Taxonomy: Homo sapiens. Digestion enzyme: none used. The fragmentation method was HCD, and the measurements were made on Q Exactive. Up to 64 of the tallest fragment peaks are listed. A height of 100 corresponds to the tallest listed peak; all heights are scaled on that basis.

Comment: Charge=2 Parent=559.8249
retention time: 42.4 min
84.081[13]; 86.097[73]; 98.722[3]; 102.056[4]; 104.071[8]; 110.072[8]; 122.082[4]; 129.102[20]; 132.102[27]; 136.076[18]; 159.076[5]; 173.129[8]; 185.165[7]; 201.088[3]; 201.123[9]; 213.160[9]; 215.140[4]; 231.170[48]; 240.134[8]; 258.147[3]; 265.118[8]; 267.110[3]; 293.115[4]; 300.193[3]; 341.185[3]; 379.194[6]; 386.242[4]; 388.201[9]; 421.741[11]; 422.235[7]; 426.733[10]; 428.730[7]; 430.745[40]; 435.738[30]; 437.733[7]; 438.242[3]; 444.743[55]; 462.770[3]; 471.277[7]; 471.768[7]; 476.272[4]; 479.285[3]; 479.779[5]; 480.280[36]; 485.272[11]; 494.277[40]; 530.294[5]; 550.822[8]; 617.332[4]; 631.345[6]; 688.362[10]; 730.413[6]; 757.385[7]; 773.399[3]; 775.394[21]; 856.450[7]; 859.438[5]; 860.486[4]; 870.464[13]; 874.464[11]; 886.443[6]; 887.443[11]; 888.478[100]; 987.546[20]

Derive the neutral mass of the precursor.
Using (m/z − 1.00728) × 2, the mass is 1117.635 Da.

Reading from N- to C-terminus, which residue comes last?
Leucine or isoleucine, L/I.

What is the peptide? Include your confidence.
KEKGSSASLVL
Estimated probability: 99%
Lower-ranked matches: none found

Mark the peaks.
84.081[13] Imm-K-NH3; 86.097[73] Imm-L/I; 98.722[3] unknown; 102.056[4] Imm-E; 104.071[8] unknown; 110.072[8] unknown; 122.082[4] unknown; 129.102[20] unknown; 132.102[27] y1; 136.076[18] unknown; 159.076[5] int SA; 173.129[8] int SL-CO; 185.165[7] unknown; 201.088[3] unknown; 201.123[9] int SL; 213.160[9] y2-H2O; 215.140[4] unknown; 231.170[48] y2; 240.134[8] b2-H2O; 258.147[3] b2; 265.118[8] unknown; 267.110[3] unknown; 293.115[4] unknown; 300.193[3] int SLV; 341.185[3] unknown; 379.194[6] b8-H2O²⁺; 386.242[4] b3; 388.201[9] b8²⁺; 421.741[11] unknown; 422.235[7] unknown; 426.733[10] unknown; 428.730[7] unknown; 430.745[40] unknown; 435.738[30] b9-H2O²⁺; 437.733[7] unknown; 438.242[3] unknown; 444.743[55] b9²⁺; 462.770[3] unknown; 471.277[7] unknown; 471.768[7] unknown; 476.272[4] unknown; 479.285[3] unknown; 479.779[5] unknown; 480.280[36] unknown; 485.272[11] b10-H2O²⁺; 494.277[40] b10²⁺; 530.294[5] b5; 550.822[8] prec-H2O²⁺; 617.332[4] b6; 631.345[6] unknown; 688.362[10] b7; 730.413[6] unknown; 757.385[7] b8-H2O; 773.399[3] unknown; 775.394[21] b8; 856.450[7] unknown; 859.438[5] unknown; 860.486[4] a9; 870.464[13] b9-H2O; 874.464[11] unknown; 886.443[6] unknown; 887.443[11] unknown; 888.478[100] b9; 987.546[20] b10

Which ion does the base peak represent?
The signal at m/z 888.478 is annotated b9: the first 9 residues (KEKGSSASL), charge 1+.

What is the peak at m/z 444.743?
m/z 444.743: b9²⁺, the first 9 residues (KEKGSSASL), charge 2+.

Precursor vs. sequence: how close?
That is an error of +0.9 ppm, since the calculated m/z is 559.8244.

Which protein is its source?
Solute carrier family 25 member 3 (SLC25A3, Q00325), residues 293 to 303.